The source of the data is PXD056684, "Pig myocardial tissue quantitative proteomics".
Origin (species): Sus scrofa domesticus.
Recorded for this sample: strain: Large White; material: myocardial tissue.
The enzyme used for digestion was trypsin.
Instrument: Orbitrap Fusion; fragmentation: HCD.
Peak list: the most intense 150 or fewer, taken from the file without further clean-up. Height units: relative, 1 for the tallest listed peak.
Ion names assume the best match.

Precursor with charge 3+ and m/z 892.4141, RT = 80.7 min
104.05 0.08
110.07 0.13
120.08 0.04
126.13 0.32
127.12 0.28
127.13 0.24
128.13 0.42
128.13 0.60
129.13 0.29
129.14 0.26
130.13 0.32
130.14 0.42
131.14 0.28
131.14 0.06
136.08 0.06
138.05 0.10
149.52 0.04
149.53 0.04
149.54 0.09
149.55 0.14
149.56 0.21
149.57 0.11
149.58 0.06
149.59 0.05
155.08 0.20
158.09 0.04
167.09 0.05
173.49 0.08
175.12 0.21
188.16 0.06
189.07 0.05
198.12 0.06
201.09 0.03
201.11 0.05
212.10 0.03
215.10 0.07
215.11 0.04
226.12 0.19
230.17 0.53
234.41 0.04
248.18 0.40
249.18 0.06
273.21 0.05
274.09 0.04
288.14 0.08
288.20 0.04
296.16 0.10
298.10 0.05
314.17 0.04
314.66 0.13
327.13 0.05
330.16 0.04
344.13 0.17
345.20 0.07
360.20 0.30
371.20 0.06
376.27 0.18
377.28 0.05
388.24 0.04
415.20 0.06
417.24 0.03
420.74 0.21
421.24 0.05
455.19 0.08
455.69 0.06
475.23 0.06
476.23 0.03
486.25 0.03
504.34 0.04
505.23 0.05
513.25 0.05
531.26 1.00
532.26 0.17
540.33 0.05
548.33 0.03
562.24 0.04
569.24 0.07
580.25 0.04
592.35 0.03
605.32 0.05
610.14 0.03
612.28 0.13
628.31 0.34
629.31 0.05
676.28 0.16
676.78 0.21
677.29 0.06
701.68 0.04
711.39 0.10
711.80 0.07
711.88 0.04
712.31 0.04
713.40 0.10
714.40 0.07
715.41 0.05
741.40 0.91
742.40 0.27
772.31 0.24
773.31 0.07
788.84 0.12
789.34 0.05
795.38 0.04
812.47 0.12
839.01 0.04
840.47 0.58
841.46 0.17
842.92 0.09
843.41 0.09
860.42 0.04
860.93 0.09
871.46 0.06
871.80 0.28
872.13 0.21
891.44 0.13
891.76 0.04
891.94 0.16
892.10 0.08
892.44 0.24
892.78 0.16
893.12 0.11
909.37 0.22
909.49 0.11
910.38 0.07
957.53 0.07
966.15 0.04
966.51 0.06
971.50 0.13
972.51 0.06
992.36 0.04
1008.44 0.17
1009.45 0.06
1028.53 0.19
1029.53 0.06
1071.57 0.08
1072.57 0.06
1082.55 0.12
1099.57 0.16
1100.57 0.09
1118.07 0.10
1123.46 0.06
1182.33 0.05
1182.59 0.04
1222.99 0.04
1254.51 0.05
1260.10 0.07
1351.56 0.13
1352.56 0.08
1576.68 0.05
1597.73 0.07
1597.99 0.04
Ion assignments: Imm-M (104.05); Imm-H (110.07); reporter ion (126.13); reporter ion (127.12); reporter ion (127.13); reporter ion (128.13); reporter ion (128.13); reporter ion (129.13); reporter ion (129.14); reporter ion (130.13); reporter ion (130.14); reporter ion (131.14); reporter ion (131.14); internal PG (155.08); y1-NH3 (158.09); y1 (175.12); internal MG (189.07); internal DV (215.10); internal GAP (226.12); whole tag (230.17); internal VMG (288.14); internal HC[+57.0215] (298.10); internal PMD (344.13); b1 (345.20); y3 (360.20); a2 (388.24); y7++ (455.19); y7++ M+1 (455.69); y4 (475.23); y4 M+1 (476.23); b3-H2O (513.25); b3 (531.26); b3 M+1 (532.26); y9++ (562.24); internal PGAPMD (569.24); internal PMDVH (580.25); y5 (612.28); b4 (628.31); b4 M+1 (629.31); y11++ (676.28); y11++ M+1 (676.78); y11++ M+2 (677.29); y12++ (711.80); y12++ M+1 (712.31); a5 (713.40); b5 (741.40); b5 M+1 (742.40); y6 (772.31); y6 M+1 (773.31); y14++ (788.84); y14++ M+1 (789.34); a6 (812.47); b6 (840.47); b6 M+1 (841.46); y7 (909.37); y7 M+1 (910.38); b7 (971.50); b7 M+1 (972.51); y8 (1008.44); y8 M+1 (1009.45); b8 (1028.53); b8 M+1 (1029.53); a9 (1071.57); a9 M+1 (1072.57); b9 (1099.57); b9 M+1 (1100.57); y9 (1123.46); y10 (1254.51); y11 (1351.56); y11 M+1 (1352.56); y14 (1576.68)
Rank 1: [+229.1629]-DADPLVMGAPGAPMDVHC[+57.0215]HDANR (prob. 99%)
Formula: C108[13C]4H176N33[15N]O36S3
Theoretical neutral mass: 2674.2253 Da
Error: -1.8 ppm
Explained intensity: 67%
Backbone bonds with an ion: 19 of 22
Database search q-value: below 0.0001
Neutral mass: 2674.220 Da
Residues whose order the peaks leave open: A2-D3, P10-G11, A21-N22